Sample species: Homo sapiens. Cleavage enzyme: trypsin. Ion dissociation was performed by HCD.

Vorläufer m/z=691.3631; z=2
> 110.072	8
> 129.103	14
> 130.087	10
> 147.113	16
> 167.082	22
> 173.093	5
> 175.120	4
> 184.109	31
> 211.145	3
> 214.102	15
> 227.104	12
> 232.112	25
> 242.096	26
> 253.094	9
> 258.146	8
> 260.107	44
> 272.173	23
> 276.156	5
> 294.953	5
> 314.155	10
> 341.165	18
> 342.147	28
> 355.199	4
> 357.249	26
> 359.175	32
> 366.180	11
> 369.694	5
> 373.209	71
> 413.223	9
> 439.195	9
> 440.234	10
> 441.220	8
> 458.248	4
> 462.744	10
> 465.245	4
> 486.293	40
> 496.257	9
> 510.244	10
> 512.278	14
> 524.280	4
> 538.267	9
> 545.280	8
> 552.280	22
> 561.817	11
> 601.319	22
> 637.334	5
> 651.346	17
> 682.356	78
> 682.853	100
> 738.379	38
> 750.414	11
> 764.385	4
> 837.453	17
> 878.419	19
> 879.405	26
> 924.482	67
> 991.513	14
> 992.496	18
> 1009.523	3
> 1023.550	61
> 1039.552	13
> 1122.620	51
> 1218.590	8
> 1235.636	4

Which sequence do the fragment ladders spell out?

The precursor at m/z 691.3631, charge 2+, has a neutral mass of 1380.712 Da.

y ions: C-terminus first, starting mass water plus a proton (19.018):
y1 147.113: +128.095 = K
y2 276.156: +129.043 = E
y3 373.209: +97.053 = P
y4 486.293: +113.084 = L/I
y5 601.319: +115.026 = D
y6 738.379: +137.060 = H
y7 837.453: +99.074 = V
y8 924.482: +87.029 = S
y9 1023.550: +99.068 = V
y10 1122.620: +99.070 = V
Last y ion to MH+: 259.10 = tentatively C(+57.02) + V, or M + Q, order unknown

b-ion ladder, read starting at the N-terminus, from a single proton (1.007):
b2 260.107: +259.100 = tentatively C(+57.02) + V, or M + Q, order unknown
b3 359.175: +99.068 = V
b4 458.248: +99.073 = V
b5 545.280: +87.032 = S
b 1009.523: +464.243 = residues left unassigned
What remains between the final b ion and the whole peptide (MH+, less water)? 354.19 = residues left unassigned

Reading, N- to C-terminus: (259.100 Da)VVSVHDLPEK (unresolved stretches are given as masses). I and L are not distinguished.

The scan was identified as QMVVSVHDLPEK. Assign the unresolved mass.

QM weighs 259.099, for the gap of 259.100.
Its calculated mass is 1380.707 Da, and the precursor gives 1380.712.

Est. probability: 0.99
Peak annotations: {"682.85": "prec-NH3^2", "682.36": "prec-H2O^2", "373.21": "y(3)", "924.48": "y(8)", "1023.55": "y(9)", "1122.62": "y(10)", "260.11": "b(2)", "486.29": "y(4)", "738.38": "y(6)", "359.18": "b(3)", "342.15": "b(3)-NH3", "242.10": "b(2)-H2O", "879.41": "b(8)-NH3", "232.11": "a(2)", "601.32": "y(5)", "878.42": "b(8)-H2O", "341.17": "b(3)-H2O", "992.50": "b(9)-NH3", "837.45": "y(7)", "147.11": "y(1)", "512.28": "y(9)^2", "991.51": "b(9)-H2O", "129.10": "y(1)-H2O", "227.10": "int(PE)", "561.82": "y(10)^2", "366.18": "int(HDL)", "130.09": "y(1)-NH3", "462.74": "y(8)^2", "440.23": "b(4)-H2O", "439.20": "int(SVHD)", "253.09": "int(HD)", "496.26": "b(9)-H2O^2", "110.07": "immonium H", "258.15": "y(2)-H2O", "441.22": "b(4)-NH3", "1218.59": "b(11)-NH3", "545.28": "b(5)", "276.16": "y(2)", "369.69": "y(6)^2", "764.39": "b(7)-NH3", "355.20": "y(3)-H2O", "465.25": "int(VHDL)", "458.25": "b(4)", "1235.64": "y(11)-H2O", "1009.52": "b(9)", "211.15": "int(LP)"}